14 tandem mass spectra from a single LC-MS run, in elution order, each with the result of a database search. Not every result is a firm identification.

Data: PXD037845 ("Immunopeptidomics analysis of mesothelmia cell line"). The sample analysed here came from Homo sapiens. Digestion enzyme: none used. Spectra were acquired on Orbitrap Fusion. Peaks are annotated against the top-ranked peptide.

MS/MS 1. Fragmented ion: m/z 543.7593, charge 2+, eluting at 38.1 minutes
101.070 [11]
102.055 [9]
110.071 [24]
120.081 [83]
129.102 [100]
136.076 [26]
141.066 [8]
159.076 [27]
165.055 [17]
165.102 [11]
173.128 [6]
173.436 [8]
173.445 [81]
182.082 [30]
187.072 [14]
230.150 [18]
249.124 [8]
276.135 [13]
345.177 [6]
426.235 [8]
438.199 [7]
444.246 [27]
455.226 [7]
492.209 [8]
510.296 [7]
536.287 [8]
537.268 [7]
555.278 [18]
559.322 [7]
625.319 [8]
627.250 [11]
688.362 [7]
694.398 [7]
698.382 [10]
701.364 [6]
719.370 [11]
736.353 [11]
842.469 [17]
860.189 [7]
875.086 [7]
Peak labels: no assignments
Best match: none found

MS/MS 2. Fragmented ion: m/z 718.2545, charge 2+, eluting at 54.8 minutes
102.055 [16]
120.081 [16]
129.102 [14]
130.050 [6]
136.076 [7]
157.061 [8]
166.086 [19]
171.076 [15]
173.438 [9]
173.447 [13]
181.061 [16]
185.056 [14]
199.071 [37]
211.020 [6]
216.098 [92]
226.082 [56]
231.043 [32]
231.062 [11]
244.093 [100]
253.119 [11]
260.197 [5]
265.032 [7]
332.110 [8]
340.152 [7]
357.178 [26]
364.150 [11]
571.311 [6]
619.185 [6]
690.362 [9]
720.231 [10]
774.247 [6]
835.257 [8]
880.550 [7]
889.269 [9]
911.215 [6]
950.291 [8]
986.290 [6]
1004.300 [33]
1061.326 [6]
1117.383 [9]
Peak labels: no assignments
Best match: unknown

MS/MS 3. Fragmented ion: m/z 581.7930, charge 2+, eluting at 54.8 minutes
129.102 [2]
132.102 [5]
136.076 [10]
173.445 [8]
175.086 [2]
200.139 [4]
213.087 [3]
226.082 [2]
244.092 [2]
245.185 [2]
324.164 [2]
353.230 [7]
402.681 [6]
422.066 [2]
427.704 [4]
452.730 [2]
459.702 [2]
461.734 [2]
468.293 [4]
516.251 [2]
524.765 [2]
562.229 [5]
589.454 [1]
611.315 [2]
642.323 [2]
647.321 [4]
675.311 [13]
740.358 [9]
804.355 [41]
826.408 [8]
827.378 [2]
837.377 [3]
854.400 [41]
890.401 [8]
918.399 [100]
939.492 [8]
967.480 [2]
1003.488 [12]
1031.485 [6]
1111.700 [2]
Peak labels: {"b7": 918.399, "b6": 804.355, "b7-64": 854.400, "b5": 675.311, "a8": 1003.488, "b6-64": 740.358, "a7": 890.401, "b8": 1031.485, "b6(2+)": 402.681, "y1": 132.102, "b4": 562.229, "a5": 647.321, "b2-64": 213.087, "b5-64": 611.315, "b8(2+)": 516.251, "b8-64": 967.480, "y2": 245.185, "int EN-18": 226.082, "int EN": 244.092, "b7(2+)": 459.702}
Best match: M(ox)ERELENII
Posterior probability: 0.90

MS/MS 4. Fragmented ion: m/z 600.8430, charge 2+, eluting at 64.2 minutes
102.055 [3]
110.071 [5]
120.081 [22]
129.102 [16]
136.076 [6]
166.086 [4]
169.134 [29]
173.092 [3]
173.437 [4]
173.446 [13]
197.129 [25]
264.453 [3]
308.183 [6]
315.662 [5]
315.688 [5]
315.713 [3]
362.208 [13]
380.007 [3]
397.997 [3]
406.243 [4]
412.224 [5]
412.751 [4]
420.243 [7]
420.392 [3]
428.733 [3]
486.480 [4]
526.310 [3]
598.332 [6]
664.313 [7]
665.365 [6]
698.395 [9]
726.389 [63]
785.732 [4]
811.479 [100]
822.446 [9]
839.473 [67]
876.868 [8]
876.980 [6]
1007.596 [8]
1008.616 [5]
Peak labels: no assignments
Best match: unknown

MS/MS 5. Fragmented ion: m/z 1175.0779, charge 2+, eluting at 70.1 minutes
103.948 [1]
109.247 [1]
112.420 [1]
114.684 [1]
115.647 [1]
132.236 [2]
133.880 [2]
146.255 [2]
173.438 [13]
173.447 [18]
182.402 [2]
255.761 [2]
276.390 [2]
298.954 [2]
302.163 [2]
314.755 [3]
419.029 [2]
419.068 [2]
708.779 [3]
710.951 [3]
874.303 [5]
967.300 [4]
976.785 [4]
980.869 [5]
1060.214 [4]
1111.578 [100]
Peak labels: no assignments
Best match: none found

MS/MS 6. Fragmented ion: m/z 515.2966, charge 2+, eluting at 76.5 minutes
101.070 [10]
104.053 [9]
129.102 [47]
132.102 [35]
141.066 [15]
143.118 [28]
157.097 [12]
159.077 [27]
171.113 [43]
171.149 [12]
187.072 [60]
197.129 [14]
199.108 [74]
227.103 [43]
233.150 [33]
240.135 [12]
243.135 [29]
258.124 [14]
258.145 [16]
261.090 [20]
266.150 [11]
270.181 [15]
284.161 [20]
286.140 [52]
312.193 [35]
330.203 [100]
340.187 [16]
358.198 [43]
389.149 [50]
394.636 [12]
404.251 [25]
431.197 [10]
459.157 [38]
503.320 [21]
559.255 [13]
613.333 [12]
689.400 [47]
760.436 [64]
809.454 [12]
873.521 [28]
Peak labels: {"y3": 330.203, "b2": 187.072, "b3": 286.140, "y1": 132.102, "y3-18": 312.193, "y2": 233.150, "a2": 159.077, "a3": 258.145}
Best match: GEVVTTIPTI
Posterior probability: 0.90
Source protein: ADP-ribosylation factor-like protein 1 (ARL1, P40616)
Likely co-fragmented peptide: GVLAWVKEK (2+), giving b2 157.097, b3 270.181, y3 404.251, y4 503.320, y5 689.400, y6 760.436, y7 873.521

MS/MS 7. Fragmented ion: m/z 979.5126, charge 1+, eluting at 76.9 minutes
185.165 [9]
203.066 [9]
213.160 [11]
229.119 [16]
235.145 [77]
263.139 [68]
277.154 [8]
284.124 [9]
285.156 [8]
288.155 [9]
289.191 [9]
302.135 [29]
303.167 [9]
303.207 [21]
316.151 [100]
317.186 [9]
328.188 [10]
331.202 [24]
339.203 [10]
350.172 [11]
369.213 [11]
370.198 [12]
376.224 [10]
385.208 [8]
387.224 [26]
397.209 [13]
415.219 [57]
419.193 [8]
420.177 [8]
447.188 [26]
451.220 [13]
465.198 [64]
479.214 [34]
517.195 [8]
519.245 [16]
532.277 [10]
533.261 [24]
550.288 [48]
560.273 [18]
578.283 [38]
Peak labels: {"int SDL": 316.151, "a2": 235.145, "b2": 263.139, "b4": 465.198, "int VSDL": 415.219, "a5": 550.288, "b5": 578.283, "int VSD": 302.135, "b4-18": 447.188, "b5-18": 560.273, "b3": 350.172, "int DLV": 328.188, "int VSD-18": 284.124, "y3": 303.167, "y3-18": 285.156, "y4-17": 385.208}
Best match: YVSDLVNGL
Posterior probability: 0.95
Source protein: UDP-glucuronic acid decarboxylase 1 (UXS1, Q8NBZ7)

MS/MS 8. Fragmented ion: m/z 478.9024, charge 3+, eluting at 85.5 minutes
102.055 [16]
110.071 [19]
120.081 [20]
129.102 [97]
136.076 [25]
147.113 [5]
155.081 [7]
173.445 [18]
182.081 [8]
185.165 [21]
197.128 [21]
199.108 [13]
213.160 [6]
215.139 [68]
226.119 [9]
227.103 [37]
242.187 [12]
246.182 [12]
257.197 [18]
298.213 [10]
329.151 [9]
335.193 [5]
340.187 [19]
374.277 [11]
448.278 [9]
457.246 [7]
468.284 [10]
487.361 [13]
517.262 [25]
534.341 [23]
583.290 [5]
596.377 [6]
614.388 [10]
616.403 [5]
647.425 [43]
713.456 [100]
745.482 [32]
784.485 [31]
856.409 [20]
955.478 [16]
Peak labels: no assignments
Best match: unassigned

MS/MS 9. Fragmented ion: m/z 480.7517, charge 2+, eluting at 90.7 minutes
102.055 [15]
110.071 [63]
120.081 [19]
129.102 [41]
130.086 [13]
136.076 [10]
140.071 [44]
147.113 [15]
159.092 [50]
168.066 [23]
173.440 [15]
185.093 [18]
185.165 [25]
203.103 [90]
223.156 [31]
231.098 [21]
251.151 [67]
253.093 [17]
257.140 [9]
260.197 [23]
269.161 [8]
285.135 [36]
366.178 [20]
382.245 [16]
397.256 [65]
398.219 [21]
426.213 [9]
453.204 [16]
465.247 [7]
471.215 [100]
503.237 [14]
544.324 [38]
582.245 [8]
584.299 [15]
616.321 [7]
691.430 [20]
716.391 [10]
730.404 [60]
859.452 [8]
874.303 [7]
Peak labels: no assignments
Best match: no reliable match

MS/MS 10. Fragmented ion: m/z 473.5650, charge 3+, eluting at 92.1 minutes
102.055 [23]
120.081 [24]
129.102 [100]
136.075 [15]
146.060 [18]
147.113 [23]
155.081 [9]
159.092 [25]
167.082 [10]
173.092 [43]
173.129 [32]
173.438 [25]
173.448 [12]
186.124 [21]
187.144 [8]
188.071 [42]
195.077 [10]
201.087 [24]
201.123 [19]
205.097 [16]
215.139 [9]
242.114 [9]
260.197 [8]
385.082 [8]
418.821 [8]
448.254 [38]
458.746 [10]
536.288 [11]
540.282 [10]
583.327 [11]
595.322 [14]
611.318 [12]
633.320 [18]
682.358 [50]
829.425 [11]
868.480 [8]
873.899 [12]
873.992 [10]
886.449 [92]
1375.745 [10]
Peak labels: no assignments
Best match: unknown

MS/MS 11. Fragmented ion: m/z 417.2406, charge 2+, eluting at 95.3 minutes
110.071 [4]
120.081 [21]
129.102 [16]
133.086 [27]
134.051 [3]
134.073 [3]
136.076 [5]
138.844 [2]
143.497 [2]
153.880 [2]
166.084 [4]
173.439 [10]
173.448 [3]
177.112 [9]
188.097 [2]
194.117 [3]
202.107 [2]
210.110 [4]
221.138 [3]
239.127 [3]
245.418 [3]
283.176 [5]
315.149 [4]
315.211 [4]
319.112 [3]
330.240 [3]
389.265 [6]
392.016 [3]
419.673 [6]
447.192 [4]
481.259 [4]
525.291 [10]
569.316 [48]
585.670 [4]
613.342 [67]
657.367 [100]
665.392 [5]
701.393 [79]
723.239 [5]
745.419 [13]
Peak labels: no assignments
Best match: no reliable match

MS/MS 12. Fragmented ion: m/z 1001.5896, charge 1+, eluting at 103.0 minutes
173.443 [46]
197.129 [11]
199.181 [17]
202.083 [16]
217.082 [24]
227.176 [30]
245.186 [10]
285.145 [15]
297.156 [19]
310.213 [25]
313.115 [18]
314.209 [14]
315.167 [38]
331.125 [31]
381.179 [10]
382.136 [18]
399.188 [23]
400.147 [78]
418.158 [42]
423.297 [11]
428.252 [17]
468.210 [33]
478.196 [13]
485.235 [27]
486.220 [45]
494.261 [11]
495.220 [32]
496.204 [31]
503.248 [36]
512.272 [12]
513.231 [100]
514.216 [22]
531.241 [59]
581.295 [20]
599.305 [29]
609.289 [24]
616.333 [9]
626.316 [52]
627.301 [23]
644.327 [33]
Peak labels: {"b5-18": 513.231, "b4-18": 400.147, "b5": 531.241, "b6-18": 626.316, "b4": 418.158, "int NSL": 315.167, "a5": 503.248, "b6": 644.327, "b3": 331.125, "y2-18": 227.176, "b2": 217.082, "b6-17": 627.301, "b5-17": 514.216, "int NSL-18": 297.156, "int NSLI": 428.252, "int NS": 202.083, "int SLI": 314.209, "y2": 245.186, "a6": 616.333}
Best match: SENSLIILL
Posterior probability: 0.95
Source protein: U7 snRNA-associated Sm-like protein LSm10 (LSM10, Q969L4)

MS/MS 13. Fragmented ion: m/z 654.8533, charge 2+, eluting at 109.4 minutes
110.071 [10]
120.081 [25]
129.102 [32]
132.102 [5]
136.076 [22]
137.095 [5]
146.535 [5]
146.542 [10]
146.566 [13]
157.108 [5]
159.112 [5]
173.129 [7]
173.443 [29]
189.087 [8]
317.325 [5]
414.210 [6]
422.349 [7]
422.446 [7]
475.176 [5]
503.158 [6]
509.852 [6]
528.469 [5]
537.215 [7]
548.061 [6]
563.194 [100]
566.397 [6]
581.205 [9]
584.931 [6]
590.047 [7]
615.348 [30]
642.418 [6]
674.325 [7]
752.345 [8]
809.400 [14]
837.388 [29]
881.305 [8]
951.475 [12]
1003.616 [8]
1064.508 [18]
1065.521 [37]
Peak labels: {"b6": 837.388, "Y immonium": 136.076, "b8": 1064.508, "b5": 674.325, "b3": 414.210, "y1": 132.102}
Best match: REQPYYLNLI
Posterior probability: 0.90
Source protein: Farnesyl pyrophosphate synthase (FDPS, P14324)

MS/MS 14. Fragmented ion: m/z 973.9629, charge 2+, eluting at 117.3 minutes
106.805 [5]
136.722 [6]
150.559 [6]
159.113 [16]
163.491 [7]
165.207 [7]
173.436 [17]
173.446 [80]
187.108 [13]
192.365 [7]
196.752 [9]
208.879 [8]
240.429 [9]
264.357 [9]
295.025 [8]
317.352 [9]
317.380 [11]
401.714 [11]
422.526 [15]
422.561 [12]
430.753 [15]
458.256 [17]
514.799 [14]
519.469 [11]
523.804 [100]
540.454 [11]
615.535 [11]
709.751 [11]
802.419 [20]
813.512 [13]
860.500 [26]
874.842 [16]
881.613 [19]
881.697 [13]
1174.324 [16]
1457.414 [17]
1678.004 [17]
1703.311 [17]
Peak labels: no assignments
Best match: unknown